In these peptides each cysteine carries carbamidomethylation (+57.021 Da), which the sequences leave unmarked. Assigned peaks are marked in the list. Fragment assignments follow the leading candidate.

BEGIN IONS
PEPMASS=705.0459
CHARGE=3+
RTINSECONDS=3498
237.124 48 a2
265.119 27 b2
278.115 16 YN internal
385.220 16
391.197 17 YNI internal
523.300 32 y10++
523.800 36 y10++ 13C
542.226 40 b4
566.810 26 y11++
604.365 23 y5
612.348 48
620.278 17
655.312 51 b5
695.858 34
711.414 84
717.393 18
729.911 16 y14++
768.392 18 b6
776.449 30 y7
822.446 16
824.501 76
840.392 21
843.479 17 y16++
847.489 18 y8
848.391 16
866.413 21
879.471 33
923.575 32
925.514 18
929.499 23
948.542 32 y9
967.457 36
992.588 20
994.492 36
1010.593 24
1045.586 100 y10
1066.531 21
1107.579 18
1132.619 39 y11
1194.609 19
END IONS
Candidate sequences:
#1 TYYNILNVSPTATASEIKK - 99%
Mods: none | Elemental formula: C95H153N23O31 | Calculated monoisotopic mass: 2112.1103 Da | Error: +2.6 ppm | Intensity explained: 48% | Bond coverage: 11 of 18 | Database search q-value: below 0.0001 | Neutral mass: 2112.116 Da | Stretches of unproven order: T1-Y2, N7-V8, T13-A14, S15-K19

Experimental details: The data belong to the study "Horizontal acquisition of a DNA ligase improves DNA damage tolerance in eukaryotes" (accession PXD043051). Sample: Adineta vaga. Experimental condition: material: whole animal soluble protein extract. Enzymatic digestion was performed using trypsin. Spectrometer: timsTOF Pro.